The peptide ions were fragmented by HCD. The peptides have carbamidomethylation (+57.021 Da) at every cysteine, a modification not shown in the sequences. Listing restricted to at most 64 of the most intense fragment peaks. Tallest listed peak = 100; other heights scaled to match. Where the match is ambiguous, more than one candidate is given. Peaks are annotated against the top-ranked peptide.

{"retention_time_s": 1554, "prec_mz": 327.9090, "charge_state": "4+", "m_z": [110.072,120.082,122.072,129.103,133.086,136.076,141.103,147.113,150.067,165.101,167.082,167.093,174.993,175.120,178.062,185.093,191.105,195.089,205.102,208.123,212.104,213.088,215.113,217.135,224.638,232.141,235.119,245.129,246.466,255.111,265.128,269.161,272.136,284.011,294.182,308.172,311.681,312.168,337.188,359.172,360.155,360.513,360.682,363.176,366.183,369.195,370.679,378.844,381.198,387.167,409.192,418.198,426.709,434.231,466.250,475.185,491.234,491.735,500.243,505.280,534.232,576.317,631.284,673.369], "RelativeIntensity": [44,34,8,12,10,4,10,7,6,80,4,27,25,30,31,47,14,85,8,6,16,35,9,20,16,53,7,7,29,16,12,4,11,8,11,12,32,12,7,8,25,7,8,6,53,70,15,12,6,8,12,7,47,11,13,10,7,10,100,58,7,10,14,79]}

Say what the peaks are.
y1 +R (175.12), y2 +G (232.14), y3^2 +P (165.10), y4 +H (466.25), y5^2 +R (311.68), y5^3 (208.12), y6^2 +D (369.20), y6^3 (246.47), y7^2 +D (426.71), y8^2 +F (500.24), y9^3 +P (366.18), b2 +PD (213.09), y2-NH3 (215.11), y3-NH3 (312.17), y6-NH3^2 (360.68), y7-NH3^2 (418.20), y8-H2O^2 (491.23), y8-NH3^2 (491.74), a2 (185.09), int. PF-CO (217.14), int. HP (235.12), int. PF (245.13), int. DR (272.14), int. DPF (360.16), int. DDR (387.17), int. DPFD (475.19), int. FDDR (534.23), int. PFDDR (631.28), imm(H) (110.07), imm(F) (120.08)

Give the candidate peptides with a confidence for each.
PDPFDDRHPGR
Reliability: 99%
Alternatives: none found